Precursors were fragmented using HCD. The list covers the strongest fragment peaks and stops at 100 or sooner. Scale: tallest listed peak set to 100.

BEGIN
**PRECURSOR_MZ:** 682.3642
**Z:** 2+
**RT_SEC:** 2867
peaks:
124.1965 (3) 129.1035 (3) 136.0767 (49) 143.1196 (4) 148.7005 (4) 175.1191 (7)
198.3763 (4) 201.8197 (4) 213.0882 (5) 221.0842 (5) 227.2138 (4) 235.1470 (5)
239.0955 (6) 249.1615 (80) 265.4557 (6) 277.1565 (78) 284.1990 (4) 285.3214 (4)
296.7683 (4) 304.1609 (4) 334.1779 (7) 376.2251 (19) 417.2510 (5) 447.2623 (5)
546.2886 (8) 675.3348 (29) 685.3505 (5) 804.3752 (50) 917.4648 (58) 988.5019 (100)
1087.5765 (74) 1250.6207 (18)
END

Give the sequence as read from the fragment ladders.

The neutral mass is 1362.714 Da for the 2+ precursor at m/z 682.3642.

The y ladder begins at 19.018 (water plus a proton) and is read from the C-terminus:
y1 175.1191: +156.1013 = R
y2 304.1609: +129.0418 = E
y3 417.2510: +113.0901 = L/I
y4 546.2886: +129.0376 = E
y5 675.3348: +129.0462 = E
y6 804.3752: +129.0404 = E
y7 917.4648: +113.0896 = L/I
y8 988.5019: +71.0371 = A
y9 1087.5765: +99.0746 = V
y10 1250.6207: +163.0442 = Y
The gap from the last y ion to the whole peptide (MH+) is 113.10, which corresponds to L/I

For the b series, read from the N-terminus and start from a proton (1.007):
b2 277.1565: +276.1492 = possibly L/I + Y (order not shown)
b3 376.2251: +99.0686 = V
b4 447.2623: +71.0372 = A

The matched sequence, IYVALEEEIER, has a theoretical mass of 1362.703 Da. Caveat: nothing in these steps tells L from I.

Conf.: almost certain, 99%
Ion assignments:
  988.5019 y_8
  249.1615 a_2
  277.1565 b_2
  1087.5765 y_9
  917.4648 y_7
  804.3752 y_6
  136.0767 imm(Y)
  675.3348 y_5
  376.2251 b_3
  1250.6207 y_10
  546.2886 y_4
  175.1191 y_1
  334.1779 internal YVA
  417.2510 y_3
  447.2623 b_4
  304.1609 y_2
  284.1990 internal VAL